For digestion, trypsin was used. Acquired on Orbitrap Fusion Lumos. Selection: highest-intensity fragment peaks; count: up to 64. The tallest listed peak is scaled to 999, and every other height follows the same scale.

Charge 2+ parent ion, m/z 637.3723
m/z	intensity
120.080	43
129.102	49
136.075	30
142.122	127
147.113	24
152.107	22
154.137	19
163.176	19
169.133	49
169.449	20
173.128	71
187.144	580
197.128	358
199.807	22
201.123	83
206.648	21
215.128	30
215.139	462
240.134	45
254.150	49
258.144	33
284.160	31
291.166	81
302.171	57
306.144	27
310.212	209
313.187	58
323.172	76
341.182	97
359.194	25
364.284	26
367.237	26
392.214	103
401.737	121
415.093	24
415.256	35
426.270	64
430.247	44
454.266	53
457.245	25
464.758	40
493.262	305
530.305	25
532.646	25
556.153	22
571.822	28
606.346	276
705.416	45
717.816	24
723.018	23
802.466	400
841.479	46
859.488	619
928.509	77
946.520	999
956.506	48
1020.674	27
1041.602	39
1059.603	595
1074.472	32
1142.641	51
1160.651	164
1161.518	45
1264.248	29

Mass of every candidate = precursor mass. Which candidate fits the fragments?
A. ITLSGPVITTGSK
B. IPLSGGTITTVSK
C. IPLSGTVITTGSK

A; ITLSGPVITTGSK. Count the b and y ions that match: 16 for A, 2 for B and 7 for C.

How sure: firm
Identified fragments: y1-H2O at 129.102; y1 at 147.113; internal-LS-CO at 173.128; a2 at 187.144; b2-H2O at 197.128; internal-LS at 201.123; b2 at 215.139; internal-LSG-H2O at 240.134; internal-GPV at 254.150; internal-LSG at 258.144; internal-TLS-H2O at 284.160; y3 at 291.166; internal-TLS at 302.171; b3-H2O at 310.212; internal-SGPV at 341.182; internal-TLSG at 359.194; y4 at 392.214; y8(2+) at 401.737; b4 at 415.256; y9(2+) at 430.247; b5-H2O at 454.266; y10-H2O(2+) at 464.758; y5 at 493.262; y11(2+) at 530.305; y12-H2O(2+) at 571.822; y6 at 606.346; y7 at 705.416; y8 at 802.466; y9-H2O at 841.479; y9 at 859.488; y10-H2O at 928.509; y10 at 946.520; y11-H2O at 1041.602; y11 at 1059.603; y12-H2O at 1142.641; y12 at 1160.651